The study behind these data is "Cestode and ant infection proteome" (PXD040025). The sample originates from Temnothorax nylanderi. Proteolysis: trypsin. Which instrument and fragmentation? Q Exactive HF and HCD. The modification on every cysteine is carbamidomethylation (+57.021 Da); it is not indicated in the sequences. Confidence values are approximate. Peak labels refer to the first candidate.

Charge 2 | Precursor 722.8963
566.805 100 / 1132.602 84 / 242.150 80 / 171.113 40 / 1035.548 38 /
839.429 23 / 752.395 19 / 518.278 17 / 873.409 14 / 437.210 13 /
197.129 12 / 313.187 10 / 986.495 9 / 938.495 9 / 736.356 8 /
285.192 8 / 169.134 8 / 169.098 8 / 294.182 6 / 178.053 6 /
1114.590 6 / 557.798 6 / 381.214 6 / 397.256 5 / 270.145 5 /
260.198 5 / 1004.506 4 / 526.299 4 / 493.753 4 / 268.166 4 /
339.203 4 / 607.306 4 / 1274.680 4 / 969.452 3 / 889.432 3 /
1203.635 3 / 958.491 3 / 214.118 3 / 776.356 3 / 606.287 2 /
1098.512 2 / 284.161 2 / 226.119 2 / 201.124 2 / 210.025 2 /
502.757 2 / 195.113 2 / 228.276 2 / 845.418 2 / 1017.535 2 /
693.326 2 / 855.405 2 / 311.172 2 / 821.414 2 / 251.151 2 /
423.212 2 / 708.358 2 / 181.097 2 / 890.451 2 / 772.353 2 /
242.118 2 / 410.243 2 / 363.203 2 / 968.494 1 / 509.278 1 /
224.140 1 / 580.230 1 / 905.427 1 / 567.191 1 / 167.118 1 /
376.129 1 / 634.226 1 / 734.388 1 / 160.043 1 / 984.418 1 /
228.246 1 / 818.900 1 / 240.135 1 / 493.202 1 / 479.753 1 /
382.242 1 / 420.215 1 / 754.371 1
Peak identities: internal-PP-CO = 167.118, internal-AP = 169.098, internal-PV-CO = 169.134, b2 = 171.113, internal-PP = 195.113, internal-PV = 197.129, b3-H2O = 224.140, internal-AAP = 240.135, b3 = 242.150, internal-HL = 251.151, y2 = 260.198, internal-PVS = 284.161, a4 = 285.192, internal-PPV = 294.182, b4 = 313.187, internal-VAAP = 339.203, internal-PPVS = 381.214, y3 = 397.256, b5 = 410.243, y7^2 = 420.215, internal-PEEH = 493.202, y4-NH3 = 509.278, y9^2 = 518.278, y4 = 526.299, y10-H2O^2 = 557.798, y10^2 = 566.805, internal-PEEHL = 606.287, internal-PPVSPE = 607.306, y6-H2O = 734.388, y6 = 752.395, y7-H2O = 821.414, y7 = 839.429, y8 = 938.495, y9-H2O = 1017.535, y9 = 1035.548, y10-H2O = 1114.590, y10 = 1132.602, y11 = 1203.635, y12 = 1274.680
Sequence: AVAAPPVSPEEHLK (confidence 99%)
Modifications: none; Formula: C65H105N17O20; Error: +4.1 ppm; Bonds covered: 10 of 13; Observed mass: 1443.778 Da; Stretches of unproven order: A1-V2, P9-E10, L13-K14